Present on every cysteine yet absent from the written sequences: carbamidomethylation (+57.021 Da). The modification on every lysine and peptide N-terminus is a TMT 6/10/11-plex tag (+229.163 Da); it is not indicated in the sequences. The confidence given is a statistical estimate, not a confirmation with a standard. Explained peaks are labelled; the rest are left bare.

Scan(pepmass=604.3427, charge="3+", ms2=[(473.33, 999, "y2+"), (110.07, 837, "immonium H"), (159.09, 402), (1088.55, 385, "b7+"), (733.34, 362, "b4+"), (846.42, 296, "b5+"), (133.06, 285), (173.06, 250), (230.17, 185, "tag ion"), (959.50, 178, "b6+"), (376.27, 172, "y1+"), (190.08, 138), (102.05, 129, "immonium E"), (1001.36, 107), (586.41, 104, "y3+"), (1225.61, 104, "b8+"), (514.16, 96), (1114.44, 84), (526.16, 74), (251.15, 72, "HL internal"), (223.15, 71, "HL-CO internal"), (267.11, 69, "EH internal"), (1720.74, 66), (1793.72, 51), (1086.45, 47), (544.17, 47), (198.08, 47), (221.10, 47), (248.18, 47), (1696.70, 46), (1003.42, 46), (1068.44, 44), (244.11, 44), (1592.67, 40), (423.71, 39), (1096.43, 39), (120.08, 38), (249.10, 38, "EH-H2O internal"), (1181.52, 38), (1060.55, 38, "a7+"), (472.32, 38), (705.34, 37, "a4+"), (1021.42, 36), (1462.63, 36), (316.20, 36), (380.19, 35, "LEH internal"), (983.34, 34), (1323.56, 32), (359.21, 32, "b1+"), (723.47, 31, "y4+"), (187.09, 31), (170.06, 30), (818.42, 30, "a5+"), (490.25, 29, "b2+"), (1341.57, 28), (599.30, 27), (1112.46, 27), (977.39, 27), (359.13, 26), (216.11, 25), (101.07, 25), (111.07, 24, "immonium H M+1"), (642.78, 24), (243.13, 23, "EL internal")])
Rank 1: EMNELLEHLPK, 99%
Modified residues: only the fixed ones
Formula: C75[13C]8H137N17[15N]2O23S
Calculated mass: 1810.0065 Da
Precursor mass error: -0.1 ppm
Explained intensity: 62%
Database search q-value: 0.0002
Source protein: Protein transport protein Sec24C (NEMVEDRAFT_v1g103120, A7S3D9)
Location: 365-375
Species: Nematostella vectensis
Neutral mass: 1810.006 Da
Residues the ladder does not order: N3-E4

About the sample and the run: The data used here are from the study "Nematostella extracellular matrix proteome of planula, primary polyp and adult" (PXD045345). Taxon: Nematostella vectensis. Sample conditions: material: decellularized mesoglea (extracellular matrix). Protease used: trypsin. MS instrument: Q Exactive.